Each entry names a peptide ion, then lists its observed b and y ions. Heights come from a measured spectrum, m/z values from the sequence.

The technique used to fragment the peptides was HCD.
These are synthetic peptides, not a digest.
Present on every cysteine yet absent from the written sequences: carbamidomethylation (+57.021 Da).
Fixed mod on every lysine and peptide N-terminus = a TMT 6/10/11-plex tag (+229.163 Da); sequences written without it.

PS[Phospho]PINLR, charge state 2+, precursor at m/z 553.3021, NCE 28
175.119 Th / 15 <y_1>
288.203 Th / 6 <y_2>
402.246 Th / 8 <y_3>
494.221 Th / 23 <b_2>
612.383 Th / 100 <y_5>
704.358 Th / 6 <b_4>
818.401 Th / 10 <b_5>
931.485 Th / 7 <b_6>

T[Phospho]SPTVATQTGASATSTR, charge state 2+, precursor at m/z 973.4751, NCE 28
175.119 Th / 12 <y_1>
363.199 Th / 6 <y_3>
411.184 Th / 100 <b_1>
464.246 Th / 9 <y_4>
498.216 Th / 37 <b_2>
622.315 Th / 9 <y_6>
750.374 Th / 15 <y_8>
795.385 Th / 19 <b_5>
851.422 Th / 18 <y_9>
866.422 Th / 16 <b_6>
979.480 Th / 15 <y_10>
1080.528 Th / 20 <y_11>
1095.528 Th / 7 <b_8>
1151.565 Th / 40 <y_12>
1250.634 Th / 9 <y_13>
1448.734 Th / 66 <y_15>
1535.766 Th / 70 <y_16>

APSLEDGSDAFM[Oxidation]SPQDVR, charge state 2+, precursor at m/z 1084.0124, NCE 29
175.119 Th / 14 <y_1>
274.187 Th / 100 <y_2>
301.207 Th / 77 <b_1>
389.214 Th / 2 <y_3>
398.260 Th / 2 <b_2>
485.292 Th / 7 <b_3>
598.376 Th / 9 <b_4>
614.326 Th / 18 <y_5>
701.358 Th / 11 <y_6>
727.419 Th / 14 <b_5>
842.446 Th / 57 <b_6>
848.393 Th / 2 <y_7>
899.467 Th / 2 <b_7>
933.912 Th / 9 <y_17^2+>
986.499 Th / 5 <b_8>
995.461 Th / 2 <y_8>
1066.499 Th / 23 <y_9>
1101.526 Th / 39 <b_9>
1172.563 Th / 11 <b_10>
1319.632 Th / 11 <b_11>
1325.579 Th / 25 <y_12>
1440.606 Th / 7 <y_13>
1466.667 Th / 5 <b_12>
1553.699 Th / 5 <b_13>
1569.649 Th / 2 <y_14>
1866.817 Th / 14 <y_17>
1893.837 Th / 9 <b_16>

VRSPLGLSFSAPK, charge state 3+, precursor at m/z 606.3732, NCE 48
237.168 Th / 23 <y_2^2+>
243.174 Th / 16 <b_2^2+>
286.690 Th / 7 <b_3^2+>
316.202 Th / 15 <y_4^2+>
329.239 Th / 14 <b_1>
335.216 Th / 2 <b_4^2+>
376.276 Th / 64 <y_1>
391.758 Th / 5 <b_5^2+>
420.269 Th / 26 <b_6^2+>
473.328 Th / 100 <y_2>
476.811 Th / 11 <b_7^2+>
485.340 Th / 9 <b_2>
520.327 Th / 14 <b_8^2+>
544.366 Th / 14 <y_3>
572.372 Th / 3 <b_3>
593.861 Th / 3 <b_9^2+>
623.374 Th / 3 <y_10^2+>
631.398 Th / 11 <y_4>
637.377 Th / 2 <b_10^2+>
669.424 Th / 1 <b_4>
778.466 Th / 3 <y_5>
782.509 Th / 3 <b_5>
839.530 Th / 11 <b_6>
865.498 Th / 2 <y_6>
952.614 Th / 2 <b_7>
1039.646 Th / 3 <b_8>
1245.740 Th / 3 <y_10>

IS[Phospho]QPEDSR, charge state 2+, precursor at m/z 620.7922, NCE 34
175.119 Th / 13 <y_1>
262.151 Th / 100 <y_2>
343.254 Th / 10 <b_1>
377.178 Th / 5 <y_3>
510.253 Th / 2 <b_2>
603.273 Th / 12 <y_5>
638.311 Th / 2 <b_3>
731.332 Th / 6 <y_6>
864.407 Th / 3 <b_5>
979.434 Th / 14 <b_6>